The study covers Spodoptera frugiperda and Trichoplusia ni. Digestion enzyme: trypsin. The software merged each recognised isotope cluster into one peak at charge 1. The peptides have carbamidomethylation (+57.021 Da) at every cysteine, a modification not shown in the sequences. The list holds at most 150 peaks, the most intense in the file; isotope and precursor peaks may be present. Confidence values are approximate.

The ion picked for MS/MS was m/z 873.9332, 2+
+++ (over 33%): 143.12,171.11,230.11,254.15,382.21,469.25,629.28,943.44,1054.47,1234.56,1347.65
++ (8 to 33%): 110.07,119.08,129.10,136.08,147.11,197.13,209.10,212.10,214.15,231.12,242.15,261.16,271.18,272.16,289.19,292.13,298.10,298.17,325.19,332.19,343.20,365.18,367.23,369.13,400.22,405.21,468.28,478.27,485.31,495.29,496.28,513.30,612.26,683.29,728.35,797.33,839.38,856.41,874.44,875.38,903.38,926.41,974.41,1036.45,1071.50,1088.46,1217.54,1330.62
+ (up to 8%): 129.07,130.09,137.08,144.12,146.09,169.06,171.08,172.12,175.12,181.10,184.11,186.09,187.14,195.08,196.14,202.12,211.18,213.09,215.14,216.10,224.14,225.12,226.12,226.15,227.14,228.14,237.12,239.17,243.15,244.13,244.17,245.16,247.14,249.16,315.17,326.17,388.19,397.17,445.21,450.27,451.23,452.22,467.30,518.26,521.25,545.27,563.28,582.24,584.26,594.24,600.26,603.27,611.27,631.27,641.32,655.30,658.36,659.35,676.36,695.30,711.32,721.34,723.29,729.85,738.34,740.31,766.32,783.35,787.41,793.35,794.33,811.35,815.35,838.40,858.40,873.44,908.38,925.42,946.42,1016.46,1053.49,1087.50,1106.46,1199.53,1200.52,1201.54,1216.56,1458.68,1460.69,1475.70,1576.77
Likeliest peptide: GLTQLYQSQVCHANK
Match confidence: firm, 99%
Elemental formula: C74H119N23O24S | Theoretical neutral mass: 1745.8519 Da | Order taken from the database: G1-L2
Identified fragments: 110.07 H immonium, 129.10 y(1)-H2O, 130.09 y(1)-NH3, 136.08 Y immonium, 137.08 Y immonium isotope, 143.12 a(2), 144.12 a(2) isotope, 147.11 y(1), 171.11 b(2), 172.12 b(2) isotope, 186.09 int(AN), 187.14 int(LT-CO), 197.13 int(LT-H2O), 202.12 int(TQ-CO), 209.10 int(HA), 212.10 int(TQ-H2O), 214.15 int(QL-CO), 215.14 int(LT), 216.10 int(QS), 228.14 int(QV), 230.11 int(TQ), 231.12 int(TQ) isotope, 242.15 int(QL), 244.13 y(2)-NH3, 244.17 a(3), 254.15 b(3)-H2O, 261.16 y(2), 272.16 b(3), 292.13 int(YQ), 298.10 int(CH), 315.17 y(3)-NH3, 325.19 int(LTQ-H2O), 332.19 y(3), 343.20 int(LTQ), 369.13 int(CHA), 382.21 b(4)-H2O, 400.22 b(4), 405.21 int(QLY), 452.22 y(4)-NH3, 469.25 y(4), 485.31 a(5), 495.29 b(5)-H2O, 496.28 b(5)-NH3, 513.30 b(5), 612.26 y(5)-NH3, 629.28 y(5), 658.36 b(6)-H2O, 676.36 b(6), 728.35 y(6), 729.85 y(12)-NH3++, 839.38 y(7)-NH3, 856.41 y(7), 925.42 y(8)-H2O, 926.41 y(8)-NH3, 943.44 y(8), 1053.49 y(9)-H2O, 1054.47 y(9)-NH3, 1071.50 y(9), 1216.56 y(10)-H2O, 1217.54 y(10)-NH3, 1234.56 y(10), 1330.62 y(11)-NH3, 1347.65 y(11), 1458.68 y(12)-NH3, 1475.70 y(12)